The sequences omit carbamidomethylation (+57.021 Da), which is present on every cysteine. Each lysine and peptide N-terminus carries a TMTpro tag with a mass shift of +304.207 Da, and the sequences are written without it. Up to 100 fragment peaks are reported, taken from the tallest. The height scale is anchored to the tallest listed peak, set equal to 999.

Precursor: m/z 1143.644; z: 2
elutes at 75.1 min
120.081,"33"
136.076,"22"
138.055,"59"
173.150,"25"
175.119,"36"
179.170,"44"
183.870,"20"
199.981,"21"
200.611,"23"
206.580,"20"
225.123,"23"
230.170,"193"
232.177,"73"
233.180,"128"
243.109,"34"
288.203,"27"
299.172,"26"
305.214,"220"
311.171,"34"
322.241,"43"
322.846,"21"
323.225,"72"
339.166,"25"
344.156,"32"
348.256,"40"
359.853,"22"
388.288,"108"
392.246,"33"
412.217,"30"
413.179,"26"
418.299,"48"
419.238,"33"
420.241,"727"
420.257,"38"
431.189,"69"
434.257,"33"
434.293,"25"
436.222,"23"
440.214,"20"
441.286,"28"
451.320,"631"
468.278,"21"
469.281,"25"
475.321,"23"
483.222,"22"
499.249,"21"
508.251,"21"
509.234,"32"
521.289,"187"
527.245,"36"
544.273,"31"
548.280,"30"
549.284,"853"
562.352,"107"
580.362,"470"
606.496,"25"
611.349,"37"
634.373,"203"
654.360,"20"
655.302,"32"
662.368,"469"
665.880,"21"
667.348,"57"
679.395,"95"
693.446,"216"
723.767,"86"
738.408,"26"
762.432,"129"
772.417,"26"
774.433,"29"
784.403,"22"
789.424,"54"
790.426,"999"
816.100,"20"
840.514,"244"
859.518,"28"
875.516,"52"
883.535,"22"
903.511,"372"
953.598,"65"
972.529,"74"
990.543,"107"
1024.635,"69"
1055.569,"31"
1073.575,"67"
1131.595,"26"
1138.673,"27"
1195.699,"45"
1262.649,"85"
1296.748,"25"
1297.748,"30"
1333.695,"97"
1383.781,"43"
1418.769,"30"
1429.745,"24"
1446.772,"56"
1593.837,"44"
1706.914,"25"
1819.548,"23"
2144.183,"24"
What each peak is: 451.320 y1; 580.362 y2; 693.446 y3; 840.514 y4; 953.598 y5; 1024.635 y6; 1138.673 y7; 1195.699 y8; 1296.748 y9; 1383.781 y10; 420.241 b1; 549.284 b2; 662.368 b3; 790.426 b4; 903.511 b5; 990.543 b6; 1262.649 b9; 1333.695 b10; 1446.772 b11; 1593.837 b12; 1706.914 b13; 434.293 y1-NH3; 562.352 y2-H2O; 772.417 b4-H2O; 972.529 b6-H2O; 1073.575 b7-H2O; 1429.745 b11-NH3; 392.246 a1; 521.289 a2; 634.373 a3; 762.432 a4; 875.516 a5; 243.109 int. GNA; 299.172 int. NAL; 344.156 int. TGNA; 120.081 imm. F; 305.214 intact tag; 1297.748 y9 isotope
Top hit: DEIQISTGNALFIEK
Reliability: 99%
Could also be: none found
Theoretical neutral mass: 2285.2764 Da
Explained intensity: 74%
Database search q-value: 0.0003
Measured neutral mass: 2285.273 Da
Order taken from the database: none

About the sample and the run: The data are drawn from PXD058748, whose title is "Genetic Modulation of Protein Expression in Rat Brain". The sample material stems from Rattus norvegicus. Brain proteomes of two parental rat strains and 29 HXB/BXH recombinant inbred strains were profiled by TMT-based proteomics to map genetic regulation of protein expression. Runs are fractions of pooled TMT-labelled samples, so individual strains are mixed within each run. Peptides were produced with trypsin as the protease. The instrument in this experiment was Orbitrap Fusion; ions were fragmented by HCD.